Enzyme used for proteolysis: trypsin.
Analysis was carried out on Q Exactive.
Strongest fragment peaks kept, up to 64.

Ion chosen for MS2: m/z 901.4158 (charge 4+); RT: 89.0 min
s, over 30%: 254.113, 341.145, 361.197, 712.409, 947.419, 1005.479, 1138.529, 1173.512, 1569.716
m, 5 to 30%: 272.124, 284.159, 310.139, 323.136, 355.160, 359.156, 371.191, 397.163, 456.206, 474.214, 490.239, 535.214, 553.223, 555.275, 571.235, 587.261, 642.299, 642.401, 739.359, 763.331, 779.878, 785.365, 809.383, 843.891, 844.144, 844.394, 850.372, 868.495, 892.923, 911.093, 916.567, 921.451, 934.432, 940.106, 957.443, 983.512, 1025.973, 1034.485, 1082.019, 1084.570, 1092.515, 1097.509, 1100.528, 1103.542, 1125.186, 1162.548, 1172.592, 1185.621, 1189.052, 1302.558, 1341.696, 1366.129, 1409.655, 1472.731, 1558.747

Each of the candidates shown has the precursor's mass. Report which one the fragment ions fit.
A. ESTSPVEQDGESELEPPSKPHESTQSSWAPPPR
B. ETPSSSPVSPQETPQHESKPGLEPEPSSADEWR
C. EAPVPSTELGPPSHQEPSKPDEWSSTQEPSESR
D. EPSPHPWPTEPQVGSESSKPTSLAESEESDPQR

Option B.

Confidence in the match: 99%
Identified fragments:
254.113 → internal PSS-H2O
272.124 → internal PSS
284.159 → internal SPV
310.139 → b3-H2O
341.145 → internal QET-H2O
355.160 → internal PQE
359.156 → internal QET
361.197 → y2
371.191 → internal SSPV
456.206 → internal PQET
474.214 → y8^2
490.239 → y3
555.275 → internal PSSSPV
571.235 → b6-H2O
587.261 → y10^2
763.331 → y6
785.365 → b8
843.891 → y31^4
844.144 → y31^4 M+1
844.394 → y31^4 M+2
850.372 → y7
892.923 → y16^2
911.093 → y24^3
940.106 → y25^3
947.419 → y8
957.443 → y17^2
1005.479 → y27^3
1025.973 → y18^2
1034.485 → y28^3
1092.515 → y30^3
1097.509 → b11
1138.529 → y20^2
1173.512 → y10
1189.052 → y21^2
1302.558 → y11
1366.129 → y24^2
1409.655 → y25^2
1569.716 → y14